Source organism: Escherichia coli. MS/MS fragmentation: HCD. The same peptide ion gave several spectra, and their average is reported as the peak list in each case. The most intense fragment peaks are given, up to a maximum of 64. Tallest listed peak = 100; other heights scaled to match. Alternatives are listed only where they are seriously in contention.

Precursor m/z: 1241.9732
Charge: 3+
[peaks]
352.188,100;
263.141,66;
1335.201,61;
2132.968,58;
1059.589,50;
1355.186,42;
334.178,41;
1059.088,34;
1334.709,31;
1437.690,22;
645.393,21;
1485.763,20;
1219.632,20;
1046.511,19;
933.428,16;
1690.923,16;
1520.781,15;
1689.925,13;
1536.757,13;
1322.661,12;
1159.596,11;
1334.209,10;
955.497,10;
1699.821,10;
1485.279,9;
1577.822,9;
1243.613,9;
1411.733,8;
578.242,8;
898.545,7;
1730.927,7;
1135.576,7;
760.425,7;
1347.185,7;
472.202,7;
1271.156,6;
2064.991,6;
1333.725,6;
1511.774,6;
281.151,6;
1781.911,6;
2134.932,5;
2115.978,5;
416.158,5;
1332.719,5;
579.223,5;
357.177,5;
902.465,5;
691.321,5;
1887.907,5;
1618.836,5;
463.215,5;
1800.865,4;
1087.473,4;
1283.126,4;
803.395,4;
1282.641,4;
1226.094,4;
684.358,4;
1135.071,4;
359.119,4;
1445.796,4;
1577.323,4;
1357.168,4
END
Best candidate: LVDN[Deamidated]GAIAFIPAPFLHAVRDELVC[Carbamidomethyl]SQEN[Deamidated]GTVQIK, strong
PTMs: deamidation on N4, carbamidomethylation on C24 and deamidation on N28 | Explained intensity: 18% | Bond coverage: 9 of 33 | From protein: Exoribonuclease 2 (rnb, P30850) | Order taken from the database: L1-A6, P11-A12, P13-D20, E21-E27, G29-K34
Peak assignments: 645.393 -> y6, 760.425 -> y7, 803.395 -> y14++, 1271.156 -> y22++, 1355.186 -> y24++, 1411.733 -> y25++, 1485.279 -> y26++, 1520.781 -> y27++, 1577.323 -> y28++, 684.358 -> b7, 902.465 -> b9, 1511.774 -> y27-H2O++, 1730.927 -> b17-H2O, 1485.763 -> y26++ 13C, 1577.822 -> y28++ 13C